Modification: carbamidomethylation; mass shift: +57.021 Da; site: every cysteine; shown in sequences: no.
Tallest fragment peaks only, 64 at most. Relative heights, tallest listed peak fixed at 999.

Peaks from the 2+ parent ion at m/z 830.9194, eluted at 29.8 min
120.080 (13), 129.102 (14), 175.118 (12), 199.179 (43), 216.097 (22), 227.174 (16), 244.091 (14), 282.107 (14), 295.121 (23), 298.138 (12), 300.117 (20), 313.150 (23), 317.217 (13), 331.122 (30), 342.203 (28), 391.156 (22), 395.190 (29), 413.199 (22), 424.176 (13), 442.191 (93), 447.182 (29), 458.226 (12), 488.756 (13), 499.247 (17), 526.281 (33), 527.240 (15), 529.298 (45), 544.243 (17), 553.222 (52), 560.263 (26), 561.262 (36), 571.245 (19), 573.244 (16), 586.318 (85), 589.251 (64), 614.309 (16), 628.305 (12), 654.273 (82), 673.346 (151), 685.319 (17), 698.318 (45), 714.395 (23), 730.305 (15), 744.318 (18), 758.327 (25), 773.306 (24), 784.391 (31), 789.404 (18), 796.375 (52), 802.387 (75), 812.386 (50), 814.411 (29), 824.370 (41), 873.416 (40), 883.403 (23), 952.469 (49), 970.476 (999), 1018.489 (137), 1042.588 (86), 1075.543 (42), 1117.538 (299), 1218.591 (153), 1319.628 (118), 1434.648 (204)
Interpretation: IIDTTFPAESGPDGLK (confident, 99%)
Chemical formula: C74H117N17O26; Monoisotopic mass: 1659.8356 Da; Precursor error: -6.8 ppm; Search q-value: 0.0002; Neutral mass: 1659.824 Da
Peak annotations: {"970.48": "y10", "1117.54": "y11", "1434.65": "y14", "1218.59": "y12", "673.35": "y7", "1319.63": "y13", "442.19": "internal-PAESG", "586.32": "y6", "802.39": "y8", "952.47": "y10-H2O", "529.30": "y5", "199.18": "a2", "1075.54": "b10", "873.42": "y9", "526.28": "b5-H2O", "784.39": "y8-H2O", "342.20": "b3", "227.17": "b2", "129.10": "y1-H2O", "120.08": "F immonium", "317.22": "y3", "298.14": "internal-PAE"}

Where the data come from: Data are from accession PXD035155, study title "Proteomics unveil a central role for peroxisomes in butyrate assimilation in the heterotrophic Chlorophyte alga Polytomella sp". The sample is from Polytomella sp. SAG 198.80. Total cell proteins stacked in 12% SDS-PAGE, in-gel trypsin digestion; nanoLC-MS/MS on Ultimate 3000 RSLCnano with C18 column (80 min gradient) and Q Exactive HF; label-free MS1 quantification. Proteins were cut into peptides with trypsin. The data come from Q Exactive HF.